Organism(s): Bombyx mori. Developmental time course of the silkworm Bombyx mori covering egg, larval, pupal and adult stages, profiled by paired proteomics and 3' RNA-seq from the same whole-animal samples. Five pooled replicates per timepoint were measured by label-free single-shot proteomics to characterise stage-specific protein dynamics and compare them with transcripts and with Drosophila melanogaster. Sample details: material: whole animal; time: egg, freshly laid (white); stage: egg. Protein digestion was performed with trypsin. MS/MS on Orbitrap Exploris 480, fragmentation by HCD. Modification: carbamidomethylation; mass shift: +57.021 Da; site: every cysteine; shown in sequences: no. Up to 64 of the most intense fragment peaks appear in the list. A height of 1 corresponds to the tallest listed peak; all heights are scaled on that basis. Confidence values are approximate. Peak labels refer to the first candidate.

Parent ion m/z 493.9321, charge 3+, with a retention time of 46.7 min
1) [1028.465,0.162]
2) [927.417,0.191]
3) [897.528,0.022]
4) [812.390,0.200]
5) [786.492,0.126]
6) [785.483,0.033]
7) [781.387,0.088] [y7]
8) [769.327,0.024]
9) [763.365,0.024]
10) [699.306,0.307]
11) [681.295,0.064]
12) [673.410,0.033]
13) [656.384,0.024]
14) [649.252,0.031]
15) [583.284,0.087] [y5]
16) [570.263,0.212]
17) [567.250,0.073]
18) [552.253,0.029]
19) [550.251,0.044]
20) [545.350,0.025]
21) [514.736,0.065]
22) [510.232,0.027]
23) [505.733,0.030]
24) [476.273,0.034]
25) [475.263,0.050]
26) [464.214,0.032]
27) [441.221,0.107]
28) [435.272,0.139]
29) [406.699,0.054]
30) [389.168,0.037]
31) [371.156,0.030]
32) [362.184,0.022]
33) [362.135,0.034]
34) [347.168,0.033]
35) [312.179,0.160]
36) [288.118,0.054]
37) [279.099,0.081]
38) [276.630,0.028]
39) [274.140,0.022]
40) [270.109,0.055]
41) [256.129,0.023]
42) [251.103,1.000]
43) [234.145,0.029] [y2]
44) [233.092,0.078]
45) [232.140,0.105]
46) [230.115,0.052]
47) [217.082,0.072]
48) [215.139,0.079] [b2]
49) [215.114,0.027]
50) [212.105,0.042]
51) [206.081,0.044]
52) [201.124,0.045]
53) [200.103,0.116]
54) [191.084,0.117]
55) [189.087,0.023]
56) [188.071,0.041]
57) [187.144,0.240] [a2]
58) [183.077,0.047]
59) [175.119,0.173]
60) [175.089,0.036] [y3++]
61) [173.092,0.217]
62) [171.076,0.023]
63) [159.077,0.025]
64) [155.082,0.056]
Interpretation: TIIASAAAPTPHDSK
Probability: 90%
Mods: none | Precursor mass error: +1.1 ppm | Intensity explained: 10% | Backbone bonds with an ion: 5 of 14 | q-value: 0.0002 | Source protein: Isoleucine--tRNA ligase, cytoplasmic (A0A8R2ANA7) | Residues: 1173-1187 | Neutral mass: 1478.774 Da
Probable co-eluting peptide: DYTATDLEEEHR, 3+, precursor 493.55. Ions: y1 175.119, b2 279.099, y2 312.179, y3 441.221, y4 570.263, y5 699.306, y6 812.390, y7 927.417, y8 1028.465